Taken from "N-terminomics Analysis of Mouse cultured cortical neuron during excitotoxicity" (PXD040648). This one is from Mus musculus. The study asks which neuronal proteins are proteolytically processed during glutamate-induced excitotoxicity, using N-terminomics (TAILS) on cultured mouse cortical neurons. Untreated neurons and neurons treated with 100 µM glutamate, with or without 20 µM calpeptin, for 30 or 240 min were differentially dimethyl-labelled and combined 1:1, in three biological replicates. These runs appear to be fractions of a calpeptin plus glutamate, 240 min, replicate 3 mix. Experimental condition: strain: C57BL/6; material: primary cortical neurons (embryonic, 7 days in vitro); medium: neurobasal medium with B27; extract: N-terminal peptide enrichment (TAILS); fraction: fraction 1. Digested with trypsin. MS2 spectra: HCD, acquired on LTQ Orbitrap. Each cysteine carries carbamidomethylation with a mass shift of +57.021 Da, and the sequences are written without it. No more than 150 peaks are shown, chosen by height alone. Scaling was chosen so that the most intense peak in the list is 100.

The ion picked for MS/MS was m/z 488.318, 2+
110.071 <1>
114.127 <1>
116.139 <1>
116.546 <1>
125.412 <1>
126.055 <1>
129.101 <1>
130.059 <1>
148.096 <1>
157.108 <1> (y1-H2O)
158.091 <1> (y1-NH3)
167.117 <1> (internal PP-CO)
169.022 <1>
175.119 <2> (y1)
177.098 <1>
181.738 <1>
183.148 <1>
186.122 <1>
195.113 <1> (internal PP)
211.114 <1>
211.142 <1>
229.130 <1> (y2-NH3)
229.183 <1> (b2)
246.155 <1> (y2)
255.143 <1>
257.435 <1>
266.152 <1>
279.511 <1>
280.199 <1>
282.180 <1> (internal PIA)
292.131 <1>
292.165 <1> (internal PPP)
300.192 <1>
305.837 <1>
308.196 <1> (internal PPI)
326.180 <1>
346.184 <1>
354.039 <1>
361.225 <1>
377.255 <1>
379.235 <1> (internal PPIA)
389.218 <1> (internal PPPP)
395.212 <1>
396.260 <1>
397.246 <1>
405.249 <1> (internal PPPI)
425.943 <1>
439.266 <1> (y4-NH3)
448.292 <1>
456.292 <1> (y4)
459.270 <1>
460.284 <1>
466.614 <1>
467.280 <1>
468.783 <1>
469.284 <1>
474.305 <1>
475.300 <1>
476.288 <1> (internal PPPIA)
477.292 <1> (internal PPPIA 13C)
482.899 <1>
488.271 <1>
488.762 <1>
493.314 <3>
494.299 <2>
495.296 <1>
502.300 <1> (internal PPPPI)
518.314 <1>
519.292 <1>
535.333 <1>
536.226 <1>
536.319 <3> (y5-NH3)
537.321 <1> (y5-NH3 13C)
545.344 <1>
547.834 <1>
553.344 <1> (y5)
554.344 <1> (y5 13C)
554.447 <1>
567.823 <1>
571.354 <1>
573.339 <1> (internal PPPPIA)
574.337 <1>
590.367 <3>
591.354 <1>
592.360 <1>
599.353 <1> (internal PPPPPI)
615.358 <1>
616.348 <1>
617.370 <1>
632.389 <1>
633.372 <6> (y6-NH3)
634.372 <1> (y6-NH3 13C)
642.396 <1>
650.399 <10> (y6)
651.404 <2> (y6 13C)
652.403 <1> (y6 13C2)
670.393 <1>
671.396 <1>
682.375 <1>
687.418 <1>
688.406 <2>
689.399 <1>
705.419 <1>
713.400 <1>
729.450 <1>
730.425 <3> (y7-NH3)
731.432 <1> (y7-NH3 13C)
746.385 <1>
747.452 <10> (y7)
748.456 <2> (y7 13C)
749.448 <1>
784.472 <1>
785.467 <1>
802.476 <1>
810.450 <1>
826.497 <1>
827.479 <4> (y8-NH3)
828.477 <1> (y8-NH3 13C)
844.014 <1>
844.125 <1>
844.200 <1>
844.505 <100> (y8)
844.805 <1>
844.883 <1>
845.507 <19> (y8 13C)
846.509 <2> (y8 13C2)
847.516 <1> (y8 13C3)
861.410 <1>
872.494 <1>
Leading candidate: (me2+4)-VPPPPPIAR (fairly high, 90%)
Modified residues: a deuterated dimethyl label on the N-terminus
Formula: C47H74[2H]4N12O10
Calculated monoisotopic mass: 974.6215 Da
Intensity explained: 84%
Bonds covered: 7 of 8
Protein match: Heterogeneous nuclear ribonucleoproteins C1/C2 (Hnrnpc, Q9Z204)
Taxon: Mus musculus
Observed mass: 974.621 Da